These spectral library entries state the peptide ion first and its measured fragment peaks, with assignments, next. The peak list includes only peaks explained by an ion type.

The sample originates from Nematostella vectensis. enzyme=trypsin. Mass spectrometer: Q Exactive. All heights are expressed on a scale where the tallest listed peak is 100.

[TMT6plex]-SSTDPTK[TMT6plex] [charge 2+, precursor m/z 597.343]
'574.374','100' y3
'620.306','95' b4
'230.169','52' cleaved tag
'376.274','16' y1
'317.201','11' b1
'588.335','8' precursor-H2O^2+
'477.322','6' y2
'404.233','6' b2
'505.279','5' b3
'877.483','5' y6
'289.206','5' a1
'602.296','5' b4-H2O
'818.404','3' b6
'689.400','3' y4
'477.285','3' a3
'376.238','2' a2
ID confidence: 99%

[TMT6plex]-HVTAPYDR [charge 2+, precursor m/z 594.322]
'230.169','100' cleaved tag
'175.118','98' y1
'367.228','39' b1
'821.411','33' y7
'638.380','25' b4
'722.344','24' y6
'466.296','21' b2
'567.343','18' b3
'533.234','17' y4-NH3
'339.233','16' a1
'158.092','13' y1-NH3
'1013.525','11' b7
'112.087','10' R-NH3 immonium
'550.260','9' y4
'376.149','9' int PYD
'620.370','8' b4-H2O
'621.296','7' y5
'110.071','7' H immonium
'136.075','6' Y immonium
'273.118','6' y2-NH3
ID confidence: 99%

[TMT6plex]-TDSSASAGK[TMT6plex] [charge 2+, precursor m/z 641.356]
'230.170','100' cleaved tag
'446.244','71' b2
'836.464','47' y7
'632.350','33' precursor-H2O^2+
'433.296','28' y2
'951.493','26' y8
'591.364','25' y4
'504.333','22' y3
'662.402','21' y5
'778.376','20' b6
'331.217','19' b1
'691.344','18' b5
'749.432','18' y6
'620.307','17' b4
'533.275','15' b3
'849.413','15' b7
'376.275','14' y1
'303.222','11' a1
'906.437','9' b8
'663.347','8' a5
'760.363','6' b6-H2O
'831.402','6' b7-H2O
ID confidence: 99%